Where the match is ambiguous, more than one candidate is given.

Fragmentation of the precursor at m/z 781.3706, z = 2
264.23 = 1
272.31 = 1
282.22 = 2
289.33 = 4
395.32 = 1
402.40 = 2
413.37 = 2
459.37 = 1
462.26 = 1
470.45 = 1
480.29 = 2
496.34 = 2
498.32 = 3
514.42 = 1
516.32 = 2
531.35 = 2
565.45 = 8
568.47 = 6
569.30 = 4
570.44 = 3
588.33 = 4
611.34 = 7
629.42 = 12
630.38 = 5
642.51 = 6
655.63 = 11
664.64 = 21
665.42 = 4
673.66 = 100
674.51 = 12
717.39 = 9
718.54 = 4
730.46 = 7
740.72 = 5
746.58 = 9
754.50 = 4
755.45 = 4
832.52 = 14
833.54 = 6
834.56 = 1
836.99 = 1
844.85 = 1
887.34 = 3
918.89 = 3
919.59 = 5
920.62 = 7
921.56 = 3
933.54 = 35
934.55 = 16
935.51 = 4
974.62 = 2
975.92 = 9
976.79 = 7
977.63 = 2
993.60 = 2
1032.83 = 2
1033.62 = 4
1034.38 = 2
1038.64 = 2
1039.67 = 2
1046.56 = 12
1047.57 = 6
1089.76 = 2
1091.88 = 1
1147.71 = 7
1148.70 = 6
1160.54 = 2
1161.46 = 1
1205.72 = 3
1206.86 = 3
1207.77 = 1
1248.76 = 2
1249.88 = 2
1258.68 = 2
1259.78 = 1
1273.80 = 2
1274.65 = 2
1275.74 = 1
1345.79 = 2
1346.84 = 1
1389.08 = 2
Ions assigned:
  673.66 y11++
  933.54 y7
  664.64 y11-H2O++
  934.55 y7 iso1
  832.52 y6
  629.42 b6
  1046.56 y8
  717.39 y5
  565.45 y9-H2O++
  611.34 b6-H2O
  1147.71 y9
  730.46 b7
  1148.70 y9 iso1
  833.54 y6 iso1
  1047.57 y8 iso1
  630.38 b6 iso1
  718.54 y5 iso1
  289.33 y2
  588.33 y4
  498.32 b5-H2O
  1345.79 y11
  402.40 y3
  1160.54 b10
  1346.84 y11 iso1
  1161.46 b10 iso1
Putative peptide: TDPTTLTDEE(+57.02)INR
Assignment confidence: 55%
Could also be: TDPTTLTDE(+57.02)EINR (prob. 15%)
Measured neutral mass: 1560.727 Da

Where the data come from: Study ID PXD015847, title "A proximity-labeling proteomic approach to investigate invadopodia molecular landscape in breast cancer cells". The biological source of the sample is Homo sapiens. Conditions of this sample: strain: MDA-MB-231; material: cells; extract: avidin pulldown of biotinylated proteins. The protease here was trypsin. Data were collected on LTQ Orbitrap Velos. Fragment masses are of low resolution, good to about 0.5 m/z.